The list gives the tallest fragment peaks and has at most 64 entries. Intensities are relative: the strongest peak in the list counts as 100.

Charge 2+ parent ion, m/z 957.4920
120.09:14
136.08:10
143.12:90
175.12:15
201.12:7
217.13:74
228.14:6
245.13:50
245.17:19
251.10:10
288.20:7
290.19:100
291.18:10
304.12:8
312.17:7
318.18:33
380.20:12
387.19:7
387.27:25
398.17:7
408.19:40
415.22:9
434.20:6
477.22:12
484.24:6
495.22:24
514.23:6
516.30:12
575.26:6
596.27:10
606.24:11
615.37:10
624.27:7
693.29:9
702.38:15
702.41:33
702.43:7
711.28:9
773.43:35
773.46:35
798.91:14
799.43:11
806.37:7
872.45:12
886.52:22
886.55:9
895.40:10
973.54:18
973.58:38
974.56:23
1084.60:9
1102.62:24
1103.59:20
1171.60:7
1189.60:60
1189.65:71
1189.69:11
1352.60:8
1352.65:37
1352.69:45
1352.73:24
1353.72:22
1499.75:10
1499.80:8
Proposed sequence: [+57.0215]-IFPFYSESLASVEVLR
How sure: 0.80
Peak labels: 136.08 imm. Y | 143.12 a1 | 175.12 y1 | 251.10 int. YS | 288.20 y2 | 290.19 a2 | 318.18 b2 | 387.19 int. ASVE | 387.27 y3 | 408.19 int. PFY | 415.22 int. SVEV | 495.22 int. PFYS | 624.27 int. PFYSE | 702.41 y6 | 773.46 y7 | 798.91 y14^2 | 872.45 y15^2 | 886.55 y8 | 973.58 y9 | 1084.60 y10-H2O | 1102.62 y10 | 1189.65 y11 | 1352.69 y12 | 1499.80 y13

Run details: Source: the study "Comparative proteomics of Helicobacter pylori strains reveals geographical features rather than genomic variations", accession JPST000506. Sample details: organism: Helicobacter pylori. Enzymatic digestion was performed using trypsin.